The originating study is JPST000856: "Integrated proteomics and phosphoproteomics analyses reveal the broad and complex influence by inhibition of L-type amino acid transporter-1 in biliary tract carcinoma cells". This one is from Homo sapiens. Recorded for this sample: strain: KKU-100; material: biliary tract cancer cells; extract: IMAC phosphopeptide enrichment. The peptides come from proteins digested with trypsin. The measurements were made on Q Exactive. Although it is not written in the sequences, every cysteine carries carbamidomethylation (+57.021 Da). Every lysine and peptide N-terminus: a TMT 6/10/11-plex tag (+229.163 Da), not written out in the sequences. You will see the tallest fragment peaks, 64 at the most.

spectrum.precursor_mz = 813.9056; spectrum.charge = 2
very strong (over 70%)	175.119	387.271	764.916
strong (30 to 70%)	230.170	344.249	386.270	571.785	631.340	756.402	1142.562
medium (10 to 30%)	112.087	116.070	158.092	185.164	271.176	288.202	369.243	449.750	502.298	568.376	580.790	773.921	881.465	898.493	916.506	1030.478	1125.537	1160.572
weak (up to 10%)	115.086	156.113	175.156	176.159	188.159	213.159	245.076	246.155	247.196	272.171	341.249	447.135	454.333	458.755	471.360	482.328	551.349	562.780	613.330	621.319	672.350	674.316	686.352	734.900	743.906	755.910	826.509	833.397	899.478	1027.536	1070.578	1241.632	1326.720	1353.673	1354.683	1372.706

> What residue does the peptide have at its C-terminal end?
R = arginine.

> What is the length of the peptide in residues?
Length: 11 residues.

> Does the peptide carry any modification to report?
Yes, phosphorylation on S3.

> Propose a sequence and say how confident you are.
RLS(+79.97)QSDEDVIR
How sure: 90%
Runners-up: RLSQS(+79.97)DEDVIR (5%)
Too few site-determining ions to place the modification firmly.

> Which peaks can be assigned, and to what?
immonium R-17 112.087, y(1)-17 158.092, y(1) 175.119, internal VI-28 185.164, internal VI 213.159, whole tag 230.170, internal DE 245.076, y(2)-17 271.176, y(2) 288.202, b(1) 386.270, y(3) 387.271, internal SDED 447.135, b(6)-98^2+ 449.750, a(2) 471.360, b(2)-17 482.328, y(4) 502.298, b(3)-98 568.376, b(8)-98^2+ 571.785, y(5)-18 613.330, b(9)-98^2+ 621.319, y(5) 631.340, p-98^2+ 764.916, y(7) 833.397, b(6)-98 898.493, b(7)-98 1027.536, y(9)-98 1030.478, b(8)-98 1142.562, b(9)-98 1241.632

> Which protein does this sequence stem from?
WD repeat-containing protein 26 (WDR26, Q9H7D7), residues 119 to 129.

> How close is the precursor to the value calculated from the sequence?
The calculated m/z comes out at 813.9061, for an error of -0.6 ppm.

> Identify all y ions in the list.
y1, y2, y3, y4, y5 and y7.